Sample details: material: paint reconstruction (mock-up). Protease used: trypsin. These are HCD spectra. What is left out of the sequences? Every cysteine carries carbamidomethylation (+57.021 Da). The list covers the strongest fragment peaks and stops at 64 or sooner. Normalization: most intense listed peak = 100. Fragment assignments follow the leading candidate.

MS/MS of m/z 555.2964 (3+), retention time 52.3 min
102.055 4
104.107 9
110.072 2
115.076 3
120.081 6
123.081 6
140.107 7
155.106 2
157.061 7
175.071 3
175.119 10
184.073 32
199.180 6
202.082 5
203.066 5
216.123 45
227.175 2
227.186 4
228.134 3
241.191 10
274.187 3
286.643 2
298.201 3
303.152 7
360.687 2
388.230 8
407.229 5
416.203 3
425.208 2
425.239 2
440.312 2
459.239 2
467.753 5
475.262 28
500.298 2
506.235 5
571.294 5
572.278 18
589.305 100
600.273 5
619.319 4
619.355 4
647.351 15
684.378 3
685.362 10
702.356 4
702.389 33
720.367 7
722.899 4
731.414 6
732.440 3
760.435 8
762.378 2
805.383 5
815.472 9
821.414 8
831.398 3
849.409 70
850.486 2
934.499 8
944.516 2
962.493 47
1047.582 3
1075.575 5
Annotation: y1 175.119 | y2 274.187 | y3 388.230 | y4 475.262 | y5 589.305 | y6 702.389 | y7 815.472 | y8 944.516 | y12 2+ 731.414 | b2 203.066 | b4 506.235 | b5 619.319 | b6 720.367 | b6 2+ 360.687 | b7 849.409 | b7 2+ 425.208 | b8 962.493 | b9 1075.575 | y5-H2O 571.294 | y5-NH3 572.278 | y5-NH3 2+ 286.643 | y6-H2O 684.378 | y6-NH3 685.362 | y12-NH3 2+ 722.899 | b6-H2O 702.356 | b7-H2O 831.398 | b7-H2O 2+ 416.203 | a2 175.071 | a7 821.414 | a8 934.499 | a9 1047.582 | NS-H2O internal 184.073 | LL-CO internal 199.180 | NS internal 202.082 | LL internal 227.175 | LN internal 228.134 | immonium E 102.055 | immonium F 120.081
Assignment: SDFRLTELLNSNVR
Confidence: near certain, 99%
PTMs: none
Formula: C71H118N22O24
Calculated monoisotopic mass: 1662.8689 Da
Explained intensity: 74%
Cleavages seen: 11 of 13
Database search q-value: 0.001
Neutral mass: 1662.867 Da
Order not shown by the fragments: S1-D2, F3-R4